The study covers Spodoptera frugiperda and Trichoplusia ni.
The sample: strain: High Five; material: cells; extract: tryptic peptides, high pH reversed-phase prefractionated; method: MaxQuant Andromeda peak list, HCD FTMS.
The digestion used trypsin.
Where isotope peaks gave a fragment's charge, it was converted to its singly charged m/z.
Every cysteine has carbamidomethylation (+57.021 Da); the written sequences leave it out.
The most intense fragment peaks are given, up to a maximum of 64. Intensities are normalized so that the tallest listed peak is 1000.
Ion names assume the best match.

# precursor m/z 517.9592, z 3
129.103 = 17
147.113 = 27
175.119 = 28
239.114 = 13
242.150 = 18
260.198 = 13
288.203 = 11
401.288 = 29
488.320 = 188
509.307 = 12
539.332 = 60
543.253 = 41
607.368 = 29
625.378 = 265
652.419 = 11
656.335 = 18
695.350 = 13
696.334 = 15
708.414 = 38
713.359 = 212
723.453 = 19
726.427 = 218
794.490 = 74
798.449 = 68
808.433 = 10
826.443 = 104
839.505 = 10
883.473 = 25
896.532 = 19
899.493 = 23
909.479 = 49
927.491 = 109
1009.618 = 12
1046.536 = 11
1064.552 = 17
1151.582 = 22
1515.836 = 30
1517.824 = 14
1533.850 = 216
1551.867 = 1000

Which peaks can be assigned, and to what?
175.12 is y1, 239.11 is TH internal, 288.20 is y2, 401.29 is y3, 488.32 is y4, 543.25 is b4, 607.37 is y5-H2O, 625.38 is y5, 656.34 is b5, 695.35 is b6-H2O, 696.33 is b6-NH3, 708.41 is y6-H2O, 713.36 is b6, 726.43 is y6, 798.45 is a7, 808.43 is b7-H2O, 826.44 is b7, 839.51 is y7, 896.53 is y8, 899.49 is a8, 909.48 is b8-H2O, 927.49 is b8, 1009.62 is y9, 1046.54 is b9-H2O, 1064.55 is b9, 1151.58 is b10, 1551.87 is parent

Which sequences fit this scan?
QREELGITHSLIR
Confidence: confident, 99%

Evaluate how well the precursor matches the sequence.
The theoretical value, m/z 517.9582, yields a relative error of +1.9 ppm.

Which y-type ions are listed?
y1, y2, y3, y4, y5, y6, y7, y8 and y9.

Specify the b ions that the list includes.
b4, b5, b6, b7, b8, b9 and b10.

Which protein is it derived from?
cystathionine gamma-lyase (LOC113502164, A0A7E5WG34, Trichoplusia ni), residues 358 to 370.